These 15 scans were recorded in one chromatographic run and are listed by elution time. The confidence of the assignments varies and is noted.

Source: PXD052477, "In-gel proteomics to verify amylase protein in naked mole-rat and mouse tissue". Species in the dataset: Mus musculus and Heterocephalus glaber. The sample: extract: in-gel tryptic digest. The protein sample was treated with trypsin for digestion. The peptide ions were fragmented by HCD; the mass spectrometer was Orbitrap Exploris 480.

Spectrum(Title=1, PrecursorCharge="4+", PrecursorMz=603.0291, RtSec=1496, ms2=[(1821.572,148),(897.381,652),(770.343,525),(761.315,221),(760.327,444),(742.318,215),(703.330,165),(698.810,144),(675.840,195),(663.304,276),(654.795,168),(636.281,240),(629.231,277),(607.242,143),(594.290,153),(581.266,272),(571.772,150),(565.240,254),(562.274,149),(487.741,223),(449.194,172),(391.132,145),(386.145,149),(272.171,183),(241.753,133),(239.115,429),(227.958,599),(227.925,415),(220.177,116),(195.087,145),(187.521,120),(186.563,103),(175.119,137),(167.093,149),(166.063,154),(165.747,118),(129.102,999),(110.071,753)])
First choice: THM(ox)QDLKDVTNNVH(ox)YENYR (confidence 0.25)
Precursor neutral mass: 2408.087 Da
Marked peaks: 175.119 y1, 581.266 y4, 897.381 y6, 449.194 y6 2+, 663.304 y10 2+, 770.343 y12 2+, 594.290 y14 3+, 239.115 b2, 386.145 b3, 629.231 b5, 742.318 b6, 565.240 b5-CH4SO, 698.810 b12-NH3 2+, 110.071 imm H

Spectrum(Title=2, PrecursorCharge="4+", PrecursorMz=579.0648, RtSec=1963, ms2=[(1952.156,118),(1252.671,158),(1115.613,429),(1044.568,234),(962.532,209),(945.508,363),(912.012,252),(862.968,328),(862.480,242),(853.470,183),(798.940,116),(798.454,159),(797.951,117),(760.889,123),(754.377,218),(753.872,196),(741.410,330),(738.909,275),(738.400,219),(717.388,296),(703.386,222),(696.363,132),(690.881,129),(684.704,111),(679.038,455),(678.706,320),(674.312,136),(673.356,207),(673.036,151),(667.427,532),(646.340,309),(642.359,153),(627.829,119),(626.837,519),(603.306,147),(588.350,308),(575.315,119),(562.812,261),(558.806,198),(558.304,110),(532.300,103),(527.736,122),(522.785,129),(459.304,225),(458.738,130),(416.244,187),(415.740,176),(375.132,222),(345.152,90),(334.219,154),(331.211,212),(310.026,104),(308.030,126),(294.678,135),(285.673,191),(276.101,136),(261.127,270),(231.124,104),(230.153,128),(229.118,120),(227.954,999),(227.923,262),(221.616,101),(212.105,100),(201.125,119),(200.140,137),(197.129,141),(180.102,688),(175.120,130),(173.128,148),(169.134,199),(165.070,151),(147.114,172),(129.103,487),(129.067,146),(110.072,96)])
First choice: IM(ox)QTVEITKHAVDIEEKGVR selected as M+1 (confidence 0.99)
Theoretical neutral mass: 2311.2206 Da
Precursor neutral mass: 2312.230 Da (M+1 peak)
Marked peaks: 175.120 y1, 331.211 y3, 459.304 y4, 230.153 y4 2+, 588.350 y5, 294.678 y5 2+, 717.388 y6, 415.740 y7 2+, 945.508 y8, 1044.568 y9, 522.785 y9 2+, 1115.613 y10, 558.304 y10 2+, 1252.671 y11, 626.837 y11 2+, 690.881 y12 2+, 741.410 y13 2+, 797.951 y14 2+, 532.300 y14 3+, 862.480 y15 2+, 575.315 y15 3+, 912.012 y16 2+, 962.532 y17 2+, 684.704 y18 3+, 261.127 b2, 285.673 y5-H2O 2+, 853.470 y15-H2O 2+, 197.129 b2-CH4SO, 562.812 p-CH4SO 4+, 110.072 imm H, 416.244 y7 2+ M+1, 558.806 y10 2+ M+1, 798.454 y14 2+ M+1

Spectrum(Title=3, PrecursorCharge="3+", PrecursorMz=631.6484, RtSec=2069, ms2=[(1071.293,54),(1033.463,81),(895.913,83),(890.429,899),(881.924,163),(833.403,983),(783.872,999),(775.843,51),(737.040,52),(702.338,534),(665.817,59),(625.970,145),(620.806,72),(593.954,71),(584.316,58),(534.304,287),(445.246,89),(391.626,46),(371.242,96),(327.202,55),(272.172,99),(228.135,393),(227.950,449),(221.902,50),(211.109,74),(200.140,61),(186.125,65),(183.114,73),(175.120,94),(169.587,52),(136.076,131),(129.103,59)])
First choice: INVYYNEAAGNKYVPR with a sodium ion in place of a proton (+21.982 Da); the site is not settled (confidence 0.90)
Precursor neutral mass: 1891.923 Da
Marked peaks: 175.120 y1, 272.172 y2, 371.242 y3, 186.125 y3 2+, 534.304 y4, 620.806 y11 2+, 702.338 y12 2+, 783.872 y13 2+, 833.403 y14 2+, 890.429 y15 2+, 593.954 y15 3+, 228.135 b2, 327.202 b3, 881.924 y15-NH3 2+, 211.109 b2-NH3, 200.140 a2, 625.970 p-NH3 3+, 136.076 imm Y

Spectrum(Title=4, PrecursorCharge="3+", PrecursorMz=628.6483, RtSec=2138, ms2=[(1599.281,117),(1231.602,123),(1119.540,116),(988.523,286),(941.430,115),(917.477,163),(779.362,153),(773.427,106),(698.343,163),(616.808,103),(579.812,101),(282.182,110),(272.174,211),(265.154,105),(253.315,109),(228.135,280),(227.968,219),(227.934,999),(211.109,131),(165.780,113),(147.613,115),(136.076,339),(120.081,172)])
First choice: INVYYNEATGN(-nh3)KYVPR (confidence 0.35)
Precursor neutral mass: 1882.923 Da
Marked peaks: 272.174 y2, 917.477 y8, 988.523 y9, 1231.602 y11, 779.362 y13 2+, 228.135 b2, 211.109 b2-NH3, 136.076 imm Y

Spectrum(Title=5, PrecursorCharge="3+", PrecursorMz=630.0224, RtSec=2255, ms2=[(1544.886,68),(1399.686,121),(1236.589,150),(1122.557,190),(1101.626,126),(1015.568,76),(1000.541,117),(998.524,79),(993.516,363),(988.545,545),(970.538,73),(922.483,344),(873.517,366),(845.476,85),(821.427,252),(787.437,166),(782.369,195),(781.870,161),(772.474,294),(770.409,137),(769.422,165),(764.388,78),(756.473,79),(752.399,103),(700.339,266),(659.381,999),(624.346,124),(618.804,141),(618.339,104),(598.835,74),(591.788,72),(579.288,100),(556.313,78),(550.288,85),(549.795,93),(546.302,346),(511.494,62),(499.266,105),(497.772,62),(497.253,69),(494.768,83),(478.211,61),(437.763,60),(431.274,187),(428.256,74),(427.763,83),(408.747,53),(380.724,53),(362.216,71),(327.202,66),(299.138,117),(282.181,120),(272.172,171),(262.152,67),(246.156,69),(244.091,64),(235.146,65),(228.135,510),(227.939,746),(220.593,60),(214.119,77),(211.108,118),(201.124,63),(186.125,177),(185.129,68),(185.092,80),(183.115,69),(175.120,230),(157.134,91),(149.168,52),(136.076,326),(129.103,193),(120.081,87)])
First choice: QTGKTSIAIDTIIN(deam)QKR (confidence 0.95)
Theoretical neutral mass: 1887.0425 Da
Precursor neutral mass: 1887.045 Da
Marked peaks: 175.120 y1, 431.274 y3, 546.302 y4, 659.381 y5, 772.474 y6, 873.517 y7, 988.545 y8, 494.768 y8 2+, 1101.626 y9, 787.437 b8, 428.256 y7-H2O 2+, 970.538 y8-H2O, 769.422 b8-H2O, 770.409 b8-NH3, 998.524 b10-NH3, 499.266 b10-H2O 2+, 549.795 b11-H2O 2+, 550.288 b11-NH3 2+, 624.346 p-NH3 3+

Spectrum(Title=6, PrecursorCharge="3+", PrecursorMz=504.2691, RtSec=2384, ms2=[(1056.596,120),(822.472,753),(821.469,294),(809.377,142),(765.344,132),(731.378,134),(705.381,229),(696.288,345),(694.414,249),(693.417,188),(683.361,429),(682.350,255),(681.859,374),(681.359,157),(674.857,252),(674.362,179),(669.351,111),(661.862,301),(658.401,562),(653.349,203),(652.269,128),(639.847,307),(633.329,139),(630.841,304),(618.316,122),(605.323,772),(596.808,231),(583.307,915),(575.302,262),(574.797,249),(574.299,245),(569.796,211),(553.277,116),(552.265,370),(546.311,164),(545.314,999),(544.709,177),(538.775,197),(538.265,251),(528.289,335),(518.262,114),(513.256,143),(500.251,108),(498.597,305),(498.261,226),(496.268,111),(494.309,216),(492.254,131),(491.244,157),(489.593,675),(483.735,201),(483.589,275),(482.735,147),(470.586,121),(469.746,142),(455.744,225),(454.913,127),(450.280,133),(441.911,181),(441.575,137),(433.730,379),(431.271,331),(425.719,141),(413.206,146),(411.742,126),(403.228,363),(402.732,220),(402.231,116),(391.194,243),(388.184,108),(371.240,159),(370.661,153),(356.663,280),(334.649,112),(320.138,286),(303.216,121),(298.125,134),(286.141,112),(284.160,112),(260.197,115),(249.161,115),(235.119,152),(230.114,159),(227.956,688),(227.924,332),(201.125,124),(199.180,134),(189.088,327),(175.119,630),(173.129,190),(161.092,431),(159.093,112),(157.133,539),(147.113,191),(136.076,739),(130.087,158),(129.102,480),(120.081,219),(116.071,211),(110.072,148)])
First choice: TSIAIDTIINQKR plus a calcium ion in place of two protons (+37.947 Da), site not determined (confidence 0.90)
Precursor neutral mass: 1509.785 Da
Marked peaks: 175.119 y1, 303.216 y2, 431.271 y3, 545.314 y4, 658.401 y5, 513.256 y8 2+, 569.796 y9 2+, 605.323 y10 2+, 661.862 y11 2+, 441.575 y11 3+, 705.381 y12 2+, 470.586 y12 3+, 189.088 b2, 528.289 y4-NH3, 596.808 y10-NH3 2+, 653.349 y11-NH3 2+, 284.160 b3-H2O, 161.092 a2, 498.261 p-H2O 3+, 498.597 p-NH3 3+, 441.911 y11 3+ M+1

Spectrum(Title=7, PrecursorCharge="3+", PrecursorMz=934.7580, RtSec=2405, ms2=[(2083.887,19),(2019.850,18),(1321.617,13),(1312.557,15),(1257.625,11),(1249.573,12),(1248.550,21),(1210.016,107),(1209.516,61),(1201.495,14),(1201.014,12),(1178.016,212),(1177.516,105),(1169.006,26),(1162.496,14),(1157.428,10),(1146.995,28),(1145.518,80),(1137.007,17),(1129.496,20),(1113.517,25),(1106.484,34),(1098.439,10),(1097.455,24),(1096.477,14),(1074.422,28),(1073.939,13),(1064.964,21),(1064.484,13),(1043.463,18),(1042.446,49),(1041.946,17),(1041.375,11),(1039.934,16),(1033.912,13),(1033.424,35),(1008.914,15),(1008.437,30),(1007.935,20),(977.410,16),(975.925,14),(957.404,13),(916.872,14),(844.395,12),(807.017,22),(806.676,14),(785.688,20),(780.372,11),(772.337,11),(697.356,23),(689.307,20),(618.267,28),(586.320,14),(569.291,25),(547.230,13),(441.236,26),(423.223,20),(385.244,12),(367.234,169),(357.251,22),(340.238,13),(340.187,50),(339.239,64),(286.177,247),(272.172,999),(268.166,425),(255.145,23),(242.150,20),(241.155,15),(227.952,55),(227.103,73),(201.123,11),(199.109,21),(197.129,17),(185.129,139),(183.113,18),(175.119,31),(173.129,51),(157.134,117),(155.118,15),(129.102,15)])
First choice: ALTVPELTQQMFDSKNM(diox)M(ox)AAC(cam)DPR (confidence 0.20) or ALTVPELTQQM(diox)FDSKNM(ox)MAAC(cam)DPR (confidence 0.10) or ALTVPELTQQM(diox)FDSKNMM(ox)AAC(cam)DPR (confidence 0.10)
The site of the modification is ambiguous.
Precursor neutral mass: 2801.252 Da
Marked peaks (first sequence): 175.119 y1, 272.172 y2, 547.230 y4, 618.267 y5, 689.307 y6, 1039.934 y17 2+, 1096.477 y18 2+, 1209.516 y20 2+, 185.129 b2, 286.177 b3, 385.244 b4, 255.145 y2-NH3, 772.337 y7-CH4SO, 1177.516 y10-CH4SO, 268.166 b3-H2O, 367.234 b4-H2O, 157.134 a2, 357.251 a4, 173.129 int(TV-CO), 183.113 int(TV-H2O), 197.129 int(VP), 199.109 int(PE-CO), 201.123 int(TV), 227.103 int(PE), 340.187 int(PEL), 441.236 int(PELT), 569.291 int(PELTQ), 697.356 int(PELTQQ), 1210.016 y20 2+ M+1

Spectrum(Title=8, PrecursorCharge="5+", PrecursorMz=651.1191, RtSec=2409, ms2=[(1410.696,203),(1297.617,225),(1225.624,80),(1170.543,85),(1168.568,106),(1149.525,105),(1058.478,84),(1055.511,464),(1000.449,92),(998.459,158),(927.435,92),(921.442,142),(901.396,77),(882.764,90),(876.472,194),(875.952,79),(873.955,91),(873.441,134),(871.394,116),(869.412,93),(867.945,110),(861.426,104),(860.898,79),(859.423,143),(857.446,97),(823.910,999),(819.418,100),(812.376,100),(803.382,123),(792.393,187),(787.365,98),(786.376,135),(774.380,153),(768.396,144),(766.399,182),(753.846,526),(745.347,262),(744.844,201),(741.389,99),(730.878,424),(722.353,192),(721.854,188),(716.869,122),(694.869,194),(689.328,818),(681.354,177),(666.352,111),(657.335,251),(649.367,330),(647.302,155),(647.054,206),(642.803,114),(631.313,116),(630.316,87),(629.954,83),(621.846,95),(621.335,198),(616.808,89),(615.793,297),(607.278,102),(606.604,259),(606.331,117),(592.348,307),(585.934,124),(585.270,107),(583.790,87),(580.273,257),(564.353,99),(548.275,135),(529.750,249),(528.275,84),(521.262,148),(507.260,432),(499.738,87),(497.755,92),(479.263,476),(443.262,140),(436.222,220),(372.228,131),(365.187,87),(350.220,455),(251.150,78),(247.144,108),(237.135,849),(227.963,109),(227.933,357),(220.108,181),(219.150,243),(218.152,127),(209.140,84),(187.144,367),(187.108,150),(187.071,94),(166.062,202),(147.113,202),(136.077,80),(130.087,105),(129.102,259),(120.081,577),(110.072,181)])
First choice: no confident match
Precursor neutral mass: 3250.559 Da

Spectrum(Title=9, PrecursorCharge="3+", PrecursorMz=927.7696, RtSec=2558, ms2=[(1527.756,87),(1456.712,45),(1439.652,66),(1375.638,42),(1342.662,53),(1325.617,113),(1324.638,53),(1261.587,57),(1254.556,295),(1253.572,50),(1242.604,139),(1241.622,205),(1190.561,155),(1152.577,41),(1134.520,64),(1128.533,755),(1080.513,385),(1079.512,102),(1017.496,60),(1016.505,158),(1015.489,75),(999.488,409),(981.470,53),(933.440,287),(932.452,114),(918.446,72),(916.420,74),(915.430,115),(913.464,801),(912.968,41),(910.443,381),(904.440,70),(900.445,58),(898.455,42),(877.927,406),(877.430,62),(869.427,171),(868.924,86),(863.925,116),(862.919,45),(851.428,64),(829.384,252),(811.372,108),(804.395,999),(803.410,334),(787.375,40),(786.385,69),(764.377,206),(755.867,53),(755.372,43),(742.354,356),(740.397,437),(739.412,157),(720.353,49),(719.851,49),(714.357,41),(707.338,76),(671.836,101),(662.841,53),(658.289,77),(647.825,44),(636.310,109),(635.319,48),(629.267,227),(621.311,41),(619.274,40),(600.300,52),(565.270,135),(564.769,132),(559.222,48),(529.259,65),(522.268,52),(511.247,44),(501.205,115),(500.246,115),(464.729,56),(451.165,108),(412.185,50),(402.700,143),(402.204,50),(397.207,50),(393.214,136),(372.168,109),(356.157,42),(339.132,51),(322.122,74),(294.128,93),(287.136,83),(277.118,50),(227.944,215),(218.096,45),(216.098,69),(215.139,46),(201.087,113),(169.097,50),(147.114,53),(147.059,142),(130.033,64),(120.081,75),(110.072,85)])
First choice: AYHEQLTVAEITNAC(cam)FEPANQ(deam)M(ox)VK (confidence 0.90) or AYHEQLTVAEITNAC(cam)FEPAN(deam)QM(ox)VK (confidence 0.10)
The site of the modification is ambiguous.
Theoretical neutral mass: 2780.2786 Da
Precursor neutral mass: 2780.287 Da
Marked peaks (first sequence): 147.114 y1, 393.214 y3, 522.268 y4, 636.310 y5, 707.338 y6, 804.395 y7, 402.700 y7 2+, 933.440 y8, 1080.513 y9, 372.168 b3, 501.205 b4, 629.267 b5, 742.354 b6, 619.274 y5-NH3, 740.397 y7-CH4SO, 787.375 y7-NH3, 915.430 y8-H2O, 916.420 y8-NH3, 1016.505 y9-CH4SO, 811.372 y14-H2O 2+, 714.357 a6, 287.136 int(TNA), 412.185 int(EPAN), 559.222 int(PANQ(deam)M(ox)), 658.289 int(PANQ(deam)M(ox)V), 110.072 imm H, 120.081 imm F

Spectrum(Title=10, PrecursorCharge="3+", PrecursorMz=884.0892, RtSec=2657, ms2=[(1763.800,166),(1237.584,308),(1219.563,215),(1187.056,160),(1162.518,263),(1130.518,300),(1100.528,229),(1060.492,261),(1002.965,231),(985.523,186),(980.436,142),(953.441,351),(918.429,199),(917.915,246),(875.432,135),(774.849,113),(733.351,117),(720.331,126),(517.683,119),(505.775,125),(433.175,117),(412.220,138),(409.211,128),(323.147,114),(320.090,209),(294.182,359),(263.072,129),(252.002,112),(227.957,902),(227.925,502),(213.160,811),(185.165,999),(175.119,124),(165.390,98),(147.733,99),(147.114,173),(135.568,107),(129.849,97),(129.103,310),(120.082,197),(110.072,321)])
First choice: IVIGM(ox)DVAASEFYHDGKYDLDFK selected as M+1 (confidence 0.99)
Theoretical neutral mass: 2648.2469 Da
Precursor neutral mass: 2649.246 Da (M+1 peak)
Marked peaks: 147.114 y1, 294.182 y2, 409.211 y3, 1100.528 y9, 1237.584 y10, 1763.800 y14, 917.915 y15 2+, 953.441 y16 2+, 1002.965 y17 2+, 1060.492 y18 2+, 1162.518 y20 2+, 213.160 b2, 129.103 y1-H2O, 1219.563 y10-H2O, 1130.518 y20-CH4SO 2+, 185.165 a2, 263.072 int(M(ox)D), 320.090 int(GM(ox)D), 433.175 int(IGM(ox)D), 110.072 imm H, 120.082 imm F

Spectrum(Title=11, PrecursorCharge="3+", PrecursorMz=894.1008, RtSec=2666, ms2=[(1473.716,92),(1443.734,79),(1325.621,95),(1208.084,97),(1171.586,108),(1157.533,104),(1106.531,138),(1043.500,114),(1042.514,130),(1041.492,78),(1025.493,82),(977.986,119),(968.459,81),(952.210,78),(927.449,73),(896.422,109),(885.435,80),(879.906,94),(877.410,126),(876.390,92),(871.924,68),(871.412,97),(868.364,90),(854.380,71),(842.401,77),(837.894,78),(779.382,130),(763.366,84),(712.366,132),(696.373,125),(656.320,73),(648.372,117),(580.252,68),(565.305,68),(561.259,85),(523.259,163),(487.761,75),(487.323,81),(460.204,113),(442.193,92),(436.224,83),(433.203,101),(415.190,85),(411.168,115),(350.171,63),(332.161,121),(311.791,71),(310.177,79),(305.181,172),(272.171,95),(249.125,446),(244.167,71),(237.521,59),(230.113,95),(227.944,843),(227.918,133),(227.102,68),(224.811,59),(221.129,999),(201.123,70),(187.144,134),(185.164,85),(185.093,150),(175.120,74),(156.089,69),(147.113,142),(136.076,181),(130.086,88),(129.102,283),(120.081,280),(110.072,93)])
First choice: TFTTQETITNAETAKEW(diox)FLMSAK (confidence 0.40)
Precursor neutral mass: 2679.281 Da
Marked peaks: 147.113 y1, 305.181 y3, 436.224 y4, 696.373 y6, 1043.500 y8, 1171.586 y9, 249.125 b2, 350.171 b3, 129.102 y1-H2O, 130.086 y1-NH3, 201.123 y2-NH3, 896.422 y7-H2O, 1025.493 y8-H2O, 763.366 y13-H2O 2+, 871.412 y15-NH3 2+, 927.449 y16-H2O 2+, 977.986 y17-H2O 2+, 1042.514 y18-H2O 2+, 1106.531 y19-H2O 2+, 1157.533 y20-NH3 2+, 1208.084 y21-NH3 2+, 332.161 b3-H2O, 433.203 b4-H2O, 561.259 b5-H2O, 221.129 a2, 230.113 int(TQ), 460.204 int(TTQE), 120.081 imm F

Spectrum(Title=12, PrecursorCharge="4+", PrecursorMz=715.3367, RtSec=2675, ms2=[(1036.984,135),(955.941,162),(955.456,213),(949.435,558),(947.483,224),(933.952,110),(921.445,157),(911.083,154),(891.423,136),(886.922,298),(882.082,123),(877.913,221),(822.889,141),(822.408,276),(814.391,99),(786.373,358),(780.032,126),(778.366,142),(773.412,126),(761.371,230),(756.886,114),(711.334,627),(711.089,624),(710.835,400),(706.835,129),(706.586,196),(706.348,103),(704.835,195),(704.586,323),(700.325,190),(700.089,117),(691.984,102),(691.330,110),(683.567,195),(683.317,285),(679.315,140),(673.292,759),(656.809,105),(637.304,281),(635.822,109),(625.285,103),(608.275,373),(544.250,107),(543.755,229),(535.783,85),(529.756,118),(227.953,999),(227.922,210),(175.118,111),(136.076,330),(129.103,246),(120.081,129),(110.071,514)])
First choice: TREGNDLYHEMIESGVINLKDATSK, carrying a calcium ion in place of two protons (+37.947 Da) at an undetermined site (confidence 0.40)
Precursor neutral mass: 2857.318 Da
Marked peaks: 635.822 y12 2+, 756.886 y14 2+, 822.408 y15 2+, 886.922 y16 2+, 955.456 y17 2+, 637.304 y17 3+, 1036.984 y18 2+, 673.292 b6, 786.373 b7, 949.435 b8, 543.755 b9 2+, 608.275 b10 2+, 129.103 y1-H2O, 691.330 y13-H2O 2+, 877.913 y16-H2O 2+, 921.445 a8, 710.835 p-H2O 4+, 711.089 p-NH3 4+, 110.071 imm H, 136.076 imm Y, 711.334 p-NH3 4+ M+1

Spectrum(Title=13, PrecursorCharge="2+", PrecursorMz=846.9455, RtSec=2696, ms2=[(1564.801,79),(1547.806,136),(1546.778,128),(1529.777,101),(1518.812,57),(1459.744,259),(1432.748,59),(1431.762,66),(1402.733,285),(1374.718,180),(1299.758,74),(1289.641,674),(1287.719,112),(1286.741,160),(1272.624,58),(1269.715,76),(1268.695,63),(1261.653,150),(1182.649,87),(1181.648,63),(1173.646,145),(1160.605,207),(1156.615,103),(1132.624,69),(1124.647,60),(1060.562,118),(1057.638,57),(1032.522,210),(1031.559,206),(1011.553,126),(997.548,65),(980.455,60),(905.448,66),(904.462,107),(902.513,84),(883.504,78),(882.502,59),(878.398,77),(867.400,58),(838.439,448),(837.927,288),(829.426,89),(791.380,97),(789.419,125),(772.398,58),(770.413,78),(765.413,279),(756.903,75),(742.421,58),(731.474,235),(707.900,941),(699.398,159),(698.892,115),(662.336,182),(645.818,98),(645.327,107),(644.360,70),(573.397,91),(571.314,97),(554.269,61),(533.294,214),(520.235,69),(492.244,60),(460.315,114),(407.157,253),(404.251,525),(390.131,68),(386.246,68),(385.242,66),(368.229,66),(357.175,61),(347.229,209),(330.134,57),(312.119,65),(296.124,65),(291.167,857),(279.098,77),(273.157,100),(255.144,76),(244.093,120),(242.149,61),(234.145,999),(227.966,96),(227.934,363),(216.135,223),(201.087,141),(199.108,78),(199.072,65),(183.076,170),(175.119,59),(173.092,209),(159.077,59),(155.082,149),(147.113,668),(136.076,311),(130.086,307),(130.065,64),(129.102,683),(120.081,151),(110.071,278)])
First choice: YN(deam)QILRIEEELGSK (confidence 0.99)
Theoretical neutral mass: 1691.8730 Da
Precursor neutral mass: 1691.876 Da
Marked peaks: 147.113 y1, 234.145 y2, 291.167 y3, 404.251 y4, 533.294 y5, 662.336 y6, 791.380 y7, 904.462 y8, 1060.562 y9, 1173.646 y10, 1286.741 y11, 707.900 y12 2+, 765.413 y13 2+, 279.098 b2, 407.157 b3, 902.513 b7, 1031.559 b8, 1160.605 b9, 1289.641 b10, 645.327 b10 2+, 1402.733 b11, 1459.744 b12, 1546.778 b13, 129.102 y1-H2O, 130.086 y1-NH3, 216.135 y2-H2O, 273.157 y3-H2O, 1156.615 y10-NH3, 1269.715 y11-NH3, 698.892 y12-H2O 2+, 756.903 y13-NH3 2+, 390.131 b3-NH3, 772.398 b6-NH3, 1272.624 b10-NH3, 838.439 p-NH3 2+, 242.149 int(QI), 244.093 int(N(deam)Q), 357.175 int(N(deam)QI), 136.076 imm Y, 699.398 y12-H2O 2+ M+1

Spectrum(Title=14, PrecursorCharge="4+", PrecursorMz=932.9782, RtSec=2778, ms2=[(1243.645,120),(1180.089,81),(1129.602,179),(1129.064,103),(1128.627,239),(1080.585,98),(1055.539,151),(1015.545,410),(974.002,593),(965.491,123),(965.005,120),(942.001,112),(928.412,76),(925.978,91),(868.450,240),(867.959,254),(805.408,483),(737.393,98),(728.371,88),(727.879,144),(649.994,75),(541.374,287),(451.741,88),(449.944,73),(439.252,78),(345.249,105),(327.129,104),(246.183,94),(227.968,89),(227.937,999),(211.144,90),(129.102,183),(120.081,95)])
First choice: KLGTEEFPLIDQTFYPN(deam)HKEM(ox)LSSTTYPVVVK (confidence 0.75)
Precursor neutral mass: 3727.884 Da
Marked peaks: 246.183 y2, 345.249 y3, 541.374 y5, 1080.585 y10, 867.959 y15 2+, 974.002 y17 2+, 1055.539 y18 2+, 1129.064 y19 2+, 805.408 b7, 451.741 b8 2+, 1015.545 b9, 1128.627 b10, 1243.645 b11, 129.102 y1-H2O, 942.001 y17-CH4SO 2+, 965.005 y17-H2O 2+, 965.491 y17-NH3 2+, 727.879 b13-H2O 2+, 728.371 b13-NH3 2+, 211.144 int(PL), 439.252 int(PLID), 120.081 imm F

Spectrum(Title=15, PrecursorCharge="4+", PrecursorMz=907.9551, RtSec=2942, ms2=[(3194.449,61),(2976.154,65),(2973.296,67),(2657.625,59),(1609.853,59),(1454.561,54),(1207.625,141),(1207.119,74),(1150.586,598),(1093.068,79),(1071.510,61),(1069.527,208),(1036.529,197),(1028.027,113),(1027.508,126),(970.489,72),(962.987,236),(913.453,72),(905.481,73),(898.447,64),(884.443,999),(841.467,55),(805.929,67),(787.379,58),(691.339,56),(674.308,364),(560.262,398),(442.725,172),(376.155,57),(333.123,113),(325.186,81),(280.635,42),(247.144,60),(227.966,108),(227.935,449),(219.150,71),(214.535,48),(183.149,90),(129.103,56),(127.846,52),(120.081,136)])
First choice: VFN(deam)GSGKPIDRGPAVLAEDFLDIM(ox)GQPINPQC(cam)R (confidence 0.80)
Precursor neutral mass: 3627.791 Da
Marked peaks: 560.262 y4, 280.635 y4 2+, 674.308 y5, 787.379 y6, 884.443 y7, 442.725 y7 2+, 1069.527 y9, 247.144 b2, 691.339 b7, 1609.853 b16, 905.481 b18 2+, 962.987 b19 2+, 1036.529 b20 2+, 1093.068 b21 2+, 1150.586 b22 2+, 1207.119 b23 2+, 1028.027 b20-NH3 2+, 219.150 a2, 325.186 int(PIN), 333.123 int(M(ox)GQ), 376.155 int(DIM(ox)), 120.081 imm F, 1207.625 b23 2+ M+1